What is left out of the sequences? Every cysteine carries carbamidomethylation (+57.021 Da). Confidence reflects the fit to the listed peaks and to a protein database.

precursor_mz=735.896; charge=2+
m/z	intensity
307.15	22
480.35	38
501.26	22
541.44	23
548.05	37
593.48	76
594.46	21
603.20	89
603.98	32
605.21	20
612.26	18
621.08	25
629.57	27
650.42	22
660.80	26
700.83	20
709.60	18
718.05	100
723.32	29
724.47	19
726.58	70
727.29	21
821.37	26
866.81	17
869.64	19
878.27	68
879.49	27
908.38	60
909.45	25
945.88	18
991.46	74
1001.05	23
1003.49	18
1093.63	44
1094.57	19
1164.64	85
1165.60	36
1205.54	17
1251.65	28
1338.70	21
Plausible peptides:
1. VLPGILGGSADLASSN (prob. 45%)
2. VLPGLLGGSADLASSN (prob. 45%)
Leucine and isoleucine cannot be told apart here.
Measured neutral mass: 1469.777 Da
Peak annotations (first sequence): b(13) at 1164.64 | b(6) at 593.48 | y(11) at 991.46 | parent-H2O(2+) at 726.58 | y(10) at 878.27 | b(12) at 1093.63 | b(5) at 480.35 | b(13)+i at 1165.60 | b(14) at 1251.65 | y(9) at 821.37 | y(3) at 307.15 | b(7) at 650.42 | b(15) at 1338.70 | b(6)+i at 594.46 | b(12)+i at 1094.57

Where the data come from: Species sampled: Ceratopteris richardii. Conditions of this sample: run type: fraction series; material: frond extract; extract: native extract, size exclusion chromatography. Proteins were subjected to digestion with trypsin. The mass spectrometer used for acquisition was Orbitrap Fusion. Fragments were measured at unit resolution, so match them within 0.5 m/z.